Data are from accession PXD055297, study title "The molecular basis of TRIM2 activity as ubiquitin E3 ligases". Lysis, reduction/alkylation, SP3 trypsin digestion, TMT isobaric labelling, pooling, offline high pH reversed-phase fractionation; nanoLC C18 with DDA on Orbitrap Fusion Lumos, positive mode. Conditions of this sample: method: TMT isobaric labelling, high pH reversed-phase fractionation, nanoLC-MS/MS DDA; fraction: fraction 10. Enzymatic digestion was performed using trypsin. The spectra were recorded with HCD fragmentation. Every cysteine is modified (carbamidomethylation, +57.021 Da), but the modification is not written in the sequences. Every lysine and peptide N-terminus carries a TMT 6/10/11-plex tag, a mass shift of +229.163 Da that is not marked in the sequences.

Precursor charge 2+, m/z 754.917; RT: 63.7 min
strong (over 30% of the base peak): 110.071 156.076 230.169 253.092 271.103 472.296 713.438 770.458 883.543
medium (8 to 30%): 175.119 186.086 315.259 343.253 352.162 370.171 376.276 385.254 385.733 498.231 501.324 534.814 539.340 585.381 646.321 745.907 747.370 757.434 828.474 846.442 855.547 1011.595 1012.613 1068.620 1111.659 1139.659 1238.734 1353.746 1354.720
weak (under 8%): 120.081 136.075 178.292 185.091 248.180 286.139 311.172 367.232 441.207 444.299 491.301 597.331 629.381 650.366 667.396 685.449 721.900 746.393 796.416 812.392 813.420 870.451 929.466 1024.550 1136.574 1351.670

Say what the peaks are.
y1 156.076, b5 770.458, y2 271.103, imm(H) 110.071, b6 883.543, whole tag 230.169, b4 713.438, b2 472.296, y2-H2O 253.092, b8 1068.620, b9 1139.659, b3 585.381, b7 1011.595, b11 1353.746, b1 343.253, a6 855.547, y5 498.231, a1 315.259, y3 370.171, prec-H2O++ 745.907, a9 1111.659, internal QG 186.086, b10 1238.734, y3-H2O 352.162, y4 441.207, a2 444.299, internal AVD 286.139

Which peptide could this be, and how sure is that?
1. LELQGIQGAVDH [0.99]

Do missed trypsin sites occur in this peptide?
Missed cleavages: none.

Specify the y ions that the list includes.
y1, y2, y3, y4 and y5.